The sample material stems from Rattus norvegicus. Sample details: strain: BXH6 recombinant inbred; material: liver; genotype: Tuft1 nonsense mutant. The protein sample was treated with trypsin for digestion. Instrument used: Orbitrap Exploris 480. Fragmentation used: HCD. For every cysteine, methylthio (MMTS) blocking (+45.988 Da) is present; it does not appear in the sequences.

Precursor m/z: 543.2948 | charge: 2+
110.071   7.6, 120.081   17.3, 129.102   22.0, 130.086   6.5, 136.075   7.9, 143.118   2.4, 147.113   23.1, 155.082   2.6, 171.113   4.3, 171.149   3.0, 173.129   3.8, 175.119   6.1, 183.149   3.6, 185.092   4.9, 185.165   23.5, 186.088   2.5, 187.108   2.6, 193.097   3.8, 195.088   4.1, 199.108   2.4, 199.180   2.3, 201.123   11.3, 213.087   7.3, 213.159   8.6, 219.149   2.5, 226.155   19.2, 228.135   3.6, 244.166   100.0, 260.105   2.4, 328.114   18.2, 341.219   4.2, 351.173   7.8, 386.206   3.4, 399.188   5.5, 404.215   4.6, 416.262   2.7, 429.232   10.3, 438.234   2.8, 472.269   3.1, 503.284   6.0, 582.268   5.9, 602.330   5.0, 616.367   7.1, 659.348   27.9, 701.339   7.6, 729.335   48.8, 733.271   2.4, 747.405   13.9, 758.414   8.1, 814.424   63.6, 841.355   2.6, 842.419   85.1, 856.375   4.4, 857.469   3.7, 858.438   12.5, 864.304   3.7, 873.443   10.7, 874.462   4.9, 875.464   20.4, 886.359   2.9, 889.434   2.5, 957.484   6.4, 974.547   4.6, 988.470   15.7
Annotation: y1 at 147.113, y2 at 244.166, b4 at 582.268, b5 at 729.335, b6 at 842.419, y1-H2O at 129.102, y1-NH3 at 130.086, y2-H2O at 226.155, a5 at 701.339, a6 at 814.424, imm(F) at 120.081, imm(Y) at 136.075
Rank 1: FRDYFIPK, probability 95%
Modified residues: none | Chemical formula: C54H76N12O12 | Intensity explained: 54% | Bonds covered: 4 of 7 | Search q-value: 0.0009 | Precursor neutral mass: 1084.575 Da